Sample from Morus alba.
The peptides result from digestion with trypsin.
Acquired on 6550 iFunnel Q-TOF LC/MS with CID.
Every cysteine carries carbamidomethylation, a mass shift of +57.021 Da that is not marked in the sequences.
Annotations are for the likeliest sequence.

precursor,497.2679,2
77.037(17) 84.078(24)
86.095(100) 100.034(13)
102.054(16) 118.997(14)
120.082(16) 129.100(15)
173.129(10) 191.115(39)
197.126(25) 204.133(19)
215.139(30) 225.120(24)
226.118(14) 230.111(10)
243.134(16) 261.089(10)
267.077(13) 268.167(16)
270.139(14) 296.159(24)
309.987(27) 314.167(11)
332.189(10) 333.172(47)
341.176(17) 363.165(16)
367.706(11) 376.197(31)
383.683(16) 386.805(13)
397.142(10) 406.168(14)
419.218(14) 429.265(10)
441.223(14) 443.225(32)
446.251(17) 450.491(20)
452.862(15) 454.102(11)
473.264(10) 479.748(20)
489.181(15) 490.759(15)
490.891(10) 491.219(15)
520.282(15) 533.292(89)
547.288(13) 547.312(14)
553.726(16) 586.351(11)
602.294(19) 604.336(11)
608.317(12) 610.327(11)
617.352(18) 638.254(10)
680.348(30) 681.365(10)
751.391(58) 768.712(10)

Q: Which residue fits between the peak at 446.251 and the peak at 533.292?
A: The residue matching the gap of 87.041 is serine (S), residue mass 87.032.

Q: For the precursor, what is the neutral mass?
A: Evaluating 2 × (m/z − 1.00728) gives 992.521 Da.

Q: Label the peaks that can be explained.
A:
204.133,y2 +GK
333.172,y3 +E
446.251,y4 +I
533.292,y5 +S
680.348,y6 +F
751.391,y7 +A
376.197,y7^2+
243.134,b2 +EL
314.167,b3 +A
129.100,y1-H2O
225.120,b2-H2O
296.159,b3-H2O
443.225,b4-H2O
102.054,a1
215.139,a2
86.095,immonium L/I
120.082,immonium F

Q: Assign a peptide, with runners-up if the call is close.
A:
* ELAFSIEGK, 99%

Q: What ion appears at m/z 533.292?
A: m/z 533.292 corresponds to y5, i.e. the last 5 residues (SIEGK), charge 1+.

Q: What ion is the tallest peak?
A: The m/z 86.095 peak is immonium L/I, meaning the immonium ion of leucine or isoleucine.

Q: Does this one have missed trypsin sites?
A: No missed sites.